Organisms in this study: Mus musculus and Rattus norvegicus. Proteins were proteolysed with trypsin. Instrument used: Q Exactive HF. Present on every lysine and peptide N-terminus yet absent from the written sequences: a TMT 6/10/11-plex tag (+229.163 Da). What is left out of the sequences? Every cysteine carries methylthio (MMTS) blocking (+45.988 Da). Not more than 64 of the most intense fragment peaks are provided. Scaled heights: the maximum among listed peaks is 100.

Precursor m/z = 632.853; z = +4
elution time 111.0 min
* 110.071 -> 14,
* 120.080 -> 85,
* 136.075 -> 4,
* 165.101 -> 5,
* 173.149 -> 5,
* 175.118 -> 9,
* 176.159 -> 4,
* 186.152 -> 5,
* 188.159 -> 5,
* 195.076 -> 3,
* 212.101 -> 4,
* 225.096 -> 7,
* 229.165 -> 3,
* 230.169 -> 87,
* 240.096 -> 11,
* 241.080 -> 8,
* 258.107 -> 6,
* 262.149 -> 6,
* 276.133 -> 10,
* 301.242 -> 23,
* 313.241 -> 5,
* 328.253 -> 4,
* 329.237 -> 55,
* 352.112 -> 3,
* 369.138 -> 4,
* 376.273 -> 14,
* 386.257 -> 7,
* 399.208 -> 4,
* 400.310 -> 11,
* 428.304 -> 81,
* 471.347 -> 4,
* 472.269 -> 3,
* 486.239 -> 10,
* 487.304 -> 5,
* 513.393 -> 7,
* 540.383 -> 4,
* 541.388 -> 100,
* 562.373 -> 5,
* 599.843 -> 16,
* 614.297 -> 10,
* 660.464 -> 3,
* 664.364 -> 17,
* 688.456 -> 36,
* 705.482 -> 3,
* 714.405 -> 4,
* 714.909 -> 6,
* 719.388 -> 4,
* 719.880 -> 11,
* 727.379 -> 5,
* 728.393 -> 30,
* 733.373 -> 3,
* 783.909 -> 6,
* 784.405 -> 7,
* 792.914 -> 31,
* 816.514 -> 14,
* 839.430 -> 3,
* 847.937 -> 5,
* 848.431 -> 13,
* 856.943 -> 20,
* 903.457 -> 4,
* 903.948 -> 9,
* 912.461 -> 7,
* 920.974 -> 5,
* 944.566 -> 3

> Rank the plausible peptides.
1. VVIFQQEQENKIQSHSR [99%]

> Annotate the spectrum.
m/z 175.12: y1
m/z 262.15: y2
m/z 399.21: y3
m/z 486.24: y4
m/z 614.30: y5
m/z 727.38: y6
m/z 599.84: y8(2+)
m/z 664.36: y9(2+)
m/z 728.39: y10(2+)
m/z 792.91: y11(2+)
m/z 856.94: y12(2+)
m/z 920.97: y13(2+)
m/z 329.24: b1
m/z 428.30: b2
m/z 541.39: b3
m/z 688.46: b4
m/z 816.51: b5
m/z 944.57: b6
m/z 719.39: y10-H2O(2+)
m/z 719.88: y10-NH3(2+)
m/z 783.91: y11-H2O(2+)
m/z 784.41: y11-NH3(2+)
m/z 847.94: y12-H2O(2+)
m/z 848.43: y12-NH3(2+)
m/z 912.46: y13-NH3(2+)
m/z 301.24: a1
m/z 400.31: a2
m/z 513.39: a3
m/z 660.46: a4
m/z 225.10: int(SH)
m/z 240.10: int(QE-H2O)
m/z 258.11: int(QE)
m/z 276.13: int(FQ)
m/z 471.35: int(KI)
m/z 110.07: immonium H
m/z 120.08: immonium F
m/z 230.17: whole tag

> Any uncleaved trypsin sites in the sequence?
Cleavage did not occur after K11; the total is 1.